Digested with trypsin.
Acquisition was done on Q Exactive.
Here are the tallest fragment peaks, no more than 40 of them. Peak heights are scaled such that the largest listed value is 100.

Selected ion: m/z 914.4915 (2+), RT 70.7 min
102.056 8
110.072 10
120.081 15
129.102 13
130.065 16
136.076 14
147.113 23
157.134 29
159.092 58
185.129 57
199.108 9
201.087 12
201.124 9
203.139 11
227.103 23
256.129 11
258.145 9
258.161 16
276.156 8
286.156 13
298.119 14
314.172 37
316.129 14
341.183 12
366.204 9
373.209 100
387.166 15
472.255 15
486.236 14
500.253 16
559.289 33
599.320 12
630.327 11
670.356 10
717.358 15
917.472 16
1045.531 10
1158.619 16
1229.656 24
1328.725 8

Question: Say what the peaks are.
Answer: 102.056 [imm E], 129.102 [y1-H2O], 147.113 [y1], 157.134 [a2], 159.092 [imm W], 185.129 [b2], 199.108 [internal PE-CO], 201.087 [internal AE], 201.124 [internal SI], 227.103 [internal PE], 258.145 [y2-H2O], 258.161 [internal WV-CO], 276.156 [y2], 286.156 [internal WV], 298.119 [internal EW-H2O], 314.172 [b3], 316.129 [internal EW], 373.209 [y3], 387.166 [internal AEW], 472.255 [a4], 486.236 [internal AEWV], 500.253 [b4], 559.289 [y4], 599.320 [b5], 630.327 [y5], 670.356 [b6], 717.358 [y6], 917.472 [y8], 1045.531 [y9], 1158.619 [y10], 1229.656 [y11], 1328.725 [y12]

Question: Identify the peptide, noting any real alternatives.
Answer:
1) LAEWVAIQSISAWPEK (very high, 99%)

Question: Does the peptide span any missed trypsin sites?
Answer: There are none.

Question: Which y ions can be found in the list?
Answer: y1, y2, y3, y4, y5, y6, y8, y9, y10, y11 and y12.

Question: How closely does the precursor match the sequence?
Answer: m/z (calc) = 914.4856; error = +6.4 ppm.

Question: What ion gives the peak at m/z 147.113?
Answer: m/z 147.113: y1, the last residue (K), charge 1+.